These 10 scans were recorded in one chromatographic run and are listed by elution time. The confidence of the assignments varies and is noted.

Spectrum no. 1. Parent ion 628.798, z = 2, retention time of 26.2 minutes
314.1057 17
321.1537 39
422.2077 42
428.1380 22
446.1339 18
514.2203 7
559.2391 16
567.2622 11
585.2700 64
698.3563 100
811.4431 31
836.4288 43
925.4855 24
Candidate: DDTNILYTC[+71.0371]K
Reliability: likely
Peak assignments: 321.1537 (y2+), 422.2077 (y3+), 585.2700 (y4+), 698.3563 (y5+), 811.4431 (y6+), 925.4855 (y7+), 559.2391 (b5+), 567.2622 (y4-H2O+), 428.1380 (b4-H2O+)

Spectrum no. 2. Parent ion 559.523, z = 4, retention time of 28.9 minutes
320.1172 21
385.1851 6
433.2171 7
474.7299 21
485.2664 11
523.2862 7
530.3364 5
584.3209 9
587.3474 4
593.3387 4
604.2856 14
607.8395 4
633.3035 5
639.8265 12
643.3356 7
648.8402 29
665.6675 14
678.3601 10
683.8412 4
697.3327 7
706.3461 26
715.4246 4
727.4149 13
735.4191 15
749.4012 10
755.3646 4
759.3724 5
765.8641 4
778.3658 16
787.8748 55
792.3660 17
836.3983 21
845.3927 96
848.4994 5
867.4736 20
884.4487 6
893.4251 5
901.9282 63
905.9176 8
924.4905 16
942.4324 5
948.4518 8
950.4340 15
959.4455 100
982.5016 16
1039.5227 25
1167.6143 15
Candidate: IGFDLDYDEK[+57.0215]DSSYNRIK
Reliability: possible
Could also be: IGFDLDYDEKD[+57.0215]SSYNRIK (unlikely)
The peaks do not settle the modification site.
Peak assignments, taking the likeliest candidate: 530.3364 (y4+), 867.4736 (y7+), 982.5016 (y8+), 1167.6143 (y9+), 584.3209 (y9++), 648.8402 (y10++), 706.3461 (y11++), 787.8748 (y12++), 845.3927 (y13++), 901.9282 (y14++), 959.4455 (y15++), 639.8265 (y10-H2O++), 697.3327 (y11-H2O++), 836.3983 (y13-H2O++), 893.4251 (y14-NH3++), 950.4340 (y15-H2O++)

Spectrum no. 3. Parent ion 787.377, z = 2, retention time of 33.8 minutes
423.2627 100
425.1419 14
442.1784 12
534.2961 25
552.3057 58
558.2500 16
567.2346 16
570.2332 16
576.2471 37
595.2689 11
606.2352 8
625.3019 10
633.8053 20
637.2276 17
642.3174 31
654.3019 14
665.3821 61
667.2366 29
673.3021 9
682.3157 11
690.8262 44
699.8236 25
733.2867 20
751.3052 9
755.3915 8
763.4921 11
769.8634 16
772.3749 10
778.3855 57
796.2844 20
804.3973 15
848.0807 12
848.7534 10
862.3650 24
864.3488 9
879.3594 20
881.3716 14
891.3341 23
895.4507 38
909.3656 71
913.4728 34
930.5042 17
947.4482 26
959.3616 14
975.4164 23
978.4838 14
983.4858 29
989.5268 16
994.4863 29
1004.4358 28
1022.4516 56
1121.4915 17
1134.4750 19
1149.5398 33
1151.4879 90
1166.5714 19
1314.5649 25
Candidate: not identified

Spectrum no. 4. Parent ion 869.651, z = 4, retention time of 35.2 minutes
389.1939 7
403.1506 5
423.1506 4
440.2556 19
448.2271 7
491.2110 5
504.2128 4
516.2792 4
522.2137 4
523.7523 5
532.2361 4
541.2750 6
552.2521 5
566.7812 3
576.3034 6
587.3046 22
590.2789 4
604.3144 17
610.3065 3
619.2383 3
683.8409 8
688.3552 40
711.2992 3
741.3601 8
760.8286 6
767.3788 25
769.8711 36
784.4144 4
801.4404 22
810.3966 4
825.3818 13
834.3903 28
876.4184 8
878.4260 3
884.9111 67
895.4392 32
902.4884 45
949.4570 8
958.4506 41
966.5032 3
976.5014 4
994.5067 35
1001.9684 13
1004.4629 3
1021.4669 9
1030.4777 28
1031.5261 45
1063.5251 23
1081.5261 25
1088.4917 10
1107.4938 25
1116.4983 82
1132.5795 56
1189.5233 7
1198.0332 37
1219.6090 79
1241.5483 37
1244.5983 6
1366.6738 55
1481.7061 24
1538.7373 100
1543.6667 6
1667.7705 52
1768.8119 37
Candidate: SK[+14.0157]TC[+57.0215]LYQVSYGDGSFTEGDFSTETLTFHGAR
Reliability: probable
PTMs: methylation on K2 and carbamidomethylation on C4 | Chemical formula: C152H223N39O53S | Matched intensity: 91%
Peak assignments: 587.3046 (y5+), 688.3552 (y6+), 801.4404 (y7+), 902.4884 (y8+), 1031.5261 (y9+), 1132.5795 (y10+), 1219.6090 (y11+), 610.3065 (y11++), 1366.6738 (y12+), 683.8409 (y12++), 1481.7061 (y13+), 741.3601 (y13++), 1538.7373 (y14+), 769.8711 (y14++), 1667.7705 (y15+), 834.3903 (y15++), 1768.8119 (y16+), 884.9111 (y16++), 590.2789 (y16+++), 958.4506 (y17++), 1001.9684 (y18++), 1030.4777 (y19++), 1116.4983 (y21++), 1198.0332 (y22++), 1241.5483 (y23++), 604.3144 (b5+), 767.3788 (b6+), 895.4392 (b7+), 448.2271 (b7++), 994.5067 (b8+), 1081.5261 (b9+), 541.2750 (b9++), 1244.5983 (b10+), 784.4144 (y7-NH3+), 825.3818 (y15-H2O++), 1021.4669 (y19-H2O++), 1107.4938 (y21-H2O++), 1189.5233 (y22-NH3++), 976.5014 (b8-H2O+), 1063.5251 (b9-H2O+), 1543.6667 (b14-NH3+), 403.1506 (TEGD internal), 423.1506 (SYGD internal)

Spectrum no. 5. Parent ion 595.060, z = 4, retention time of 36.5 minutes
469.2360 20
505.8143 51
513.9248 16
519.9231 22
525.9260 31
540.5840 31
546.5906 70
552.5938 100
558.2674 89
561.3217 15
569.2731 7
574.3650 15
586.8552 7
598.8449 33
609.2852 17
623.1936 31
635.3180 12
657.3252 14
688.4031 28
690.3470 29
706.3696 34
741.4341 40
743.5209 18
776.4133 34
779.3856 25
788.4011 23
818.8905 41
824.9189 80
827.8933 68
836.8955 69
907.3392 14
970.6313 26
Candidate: FILIGSGNPEEGELRPQLLDR, carrying an aluminium ion in place of three protons (+23.958 Da) at an undetermined site
Reliability: possible
Peak assignments: 741.4341 (y6+), 505.8143 (y8++), 598.8449 (y10++), 788.4011 (y13++), 525.9260 (y13+++), 706.3696 (y19+++), 688.4031 (b7+), 818.8905 (b15++), 561.3217 (y9-H2O++), 779.3856 (y13-H2O++), 836.8955 (y14-NH3++)

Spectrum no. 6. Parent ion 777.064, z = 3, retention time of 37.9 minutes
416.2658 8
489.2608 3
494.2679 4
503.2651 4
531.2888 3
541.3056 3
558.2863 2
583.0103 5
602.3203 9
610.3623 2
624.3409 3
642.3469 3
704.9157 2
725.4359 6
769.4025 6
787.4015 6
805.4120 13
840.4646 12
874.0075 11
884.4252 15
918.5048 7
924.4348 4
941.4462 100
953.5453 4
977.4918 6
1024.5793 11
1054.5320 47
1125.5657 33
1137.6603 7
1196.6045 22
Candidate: VQLAETYLSQAALGD[-18.0106]ANADAIGR
Reliability: possible
Could also be: VQLAETYLSQAALGDANAD[-18.0106]AIGR (unlikely)
The peaks do not settle the modification site.
Peak assignments, taking the likeliest candidate: 416.2658 (y4+), 531.2888 (y5+), 602.3203 (y6+), 787.4015 (y8+), 884.4252 (y9+), 941.4462 (y10+), 1054.5320 (y11+), 1125.5657 (y12+), 1196.6045 (y13+), 541.3056 (b5+), 642.3469 (b6+), 805.4120 (b7+), 918.5048 (b8+), 769.4025 (y8-H2O+), 624.3409 (b6-H2O+)

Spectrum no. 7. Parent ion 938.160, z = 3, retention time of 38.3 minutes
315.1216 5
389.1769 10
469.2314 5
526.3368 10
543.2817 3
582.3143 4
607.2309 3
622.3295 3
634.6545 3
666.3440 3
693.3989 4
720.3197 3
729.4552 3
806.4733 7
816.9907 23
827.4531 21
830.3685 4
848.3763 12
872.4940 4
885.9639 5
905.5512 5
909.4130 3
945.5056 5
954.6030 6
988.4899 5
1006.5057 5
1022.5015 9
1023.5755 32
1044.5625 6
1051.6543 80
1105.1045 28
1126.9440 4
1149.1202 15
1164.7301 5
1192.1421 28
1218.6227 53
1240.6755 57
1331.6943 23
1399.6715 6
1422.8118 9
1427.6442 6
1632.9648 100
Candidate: ASSSPSSYGDLQPIEELPPKLQEIVK
Reliability: probable
PTMs: none | Chemical formula: C125H202N30O43 | Matched intensity: 72%
Peak assignments: 729.4552 (y6+), 954.6030 (y8+), 1051.6543 (y9+), 526.3368 (y9++), 1164.7301 (y10+), 1422.8118 (y12+), 1632.9648 (y14+), 816.9907 (y14++), 1023.5755 (y18++), 1105.1045 (y19++), 1192.1421 (y21++), 1240.6755 (y22++), 872.4940 (y15-NH3++), 1218.6227 (b23-H2O++), 469.2314 (PIEE internal), 582.3143 (PIEEL internal), 693.3989 (PPKLQE internal)

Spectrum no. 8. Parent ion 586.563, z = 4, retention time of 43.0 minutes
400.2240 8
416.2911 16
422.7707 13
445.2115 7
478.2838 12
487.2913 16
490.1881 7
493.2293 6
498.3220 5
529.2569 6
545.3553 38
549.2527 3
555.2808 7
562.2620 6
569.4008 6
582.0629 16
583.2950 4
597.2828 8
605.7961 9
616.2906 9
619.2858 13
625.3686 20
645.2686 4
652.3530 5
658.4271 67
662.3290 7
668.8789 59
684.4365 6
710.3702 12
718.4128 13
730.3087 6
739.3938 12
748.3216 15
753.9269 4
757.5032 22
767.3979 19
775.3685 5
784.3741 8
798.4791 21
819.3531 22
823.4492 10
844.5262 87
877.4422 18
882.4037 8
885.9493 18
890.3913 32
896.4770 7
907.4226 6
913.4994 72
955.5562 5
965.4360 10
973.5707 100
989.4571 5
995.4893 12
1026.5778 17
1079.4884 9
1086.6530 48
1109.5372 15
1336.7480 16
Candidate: QYSEKEAAVSYLESVIEKLR picked at isotope +1
Reliability: confident
PTMs: none | Chemical formula: C104H168N26O35 | Matched intensity: 60%
Peak assignments: 416.2911 (y3+), 658.4271 (y5+), 757.5032 (y6+), 844.5262 (y7+), 422.7707 (y7++), 973.5707 (y8+), 487.2913 (y8++), 1086.6530 (y9+), 625.3686 (y10++), 1336.7480 (y11+), 668.8789 (y11++), 718.4128 (y12++), 753.9269 (y13++), 907.4226 (b8+), 955.5562 (y8-H2O+), 478.2838 (y8-H2O++), 490.1881 (b4-H2O+), 748.3216 (b6-NH3+), 819.3531 (b7-NH3+), 890.3913 (b8-NH3+), 445.2115 (b8-H2O++), 989.4571 (b9-NH3+), 784.3741 (b14-H2O++), 582.0629 (p-NH3++++), 493.2293 (SYLE internal)

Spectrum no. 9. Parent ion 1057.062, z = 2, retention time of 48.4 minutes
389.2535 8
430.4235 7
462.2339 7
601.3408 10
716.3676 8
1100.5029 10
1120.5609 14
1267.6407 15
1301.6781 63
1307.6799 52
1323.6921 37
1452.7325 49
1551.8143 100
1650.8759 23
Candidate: TNVFVVEGYLFELPDTIR picked at isotope +1
Reliability: probable
PTMs: none | Chemical formula: C99H150N22O29 | Matched intensity: 58%
Peak assignments: 389.2535 (y3+), 601.3408 (y5+), 1323.6921 (y11+), 1452.7325 (y12+), 1551.8143 (y13+), 1650.8759 (y14+), 462.2339 (b4+)

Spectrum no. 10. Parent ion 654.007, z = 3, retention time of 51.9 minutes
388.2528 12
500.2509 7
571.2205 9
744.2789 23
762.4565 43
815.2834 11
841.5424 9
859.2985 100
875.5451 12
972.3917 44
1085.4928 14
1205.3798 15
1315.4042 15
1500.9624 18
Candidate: VNFTEEDLLINFLAAVK + an aluminium ion in place of three protons (+23.958 Da) (site open)
Reliability: possible
Peak assignments: 388.2528 (y4+), 762.4565 (y7+), 875.5451 (y8+), 744.2789 (b6+), 859.2985 (b7+), 972.3917 (b8+), 1085.4928 (b9+)

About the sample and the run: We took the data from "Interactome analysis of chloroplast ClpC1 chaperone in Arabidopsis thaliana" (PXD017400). The sample analysed here came from Arabidopsis thaliana. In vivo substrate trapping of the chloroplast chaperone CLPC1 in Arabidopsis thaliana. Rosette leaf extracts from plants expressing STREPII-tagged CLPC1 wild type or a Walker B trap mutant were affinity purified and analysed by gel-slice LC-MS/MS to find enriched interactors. Experimental condition: material: rosette leaf, StrepTactin affinity eluate. Digestion enzyme: trypsin. The instrument in this experiment was Q Exactive.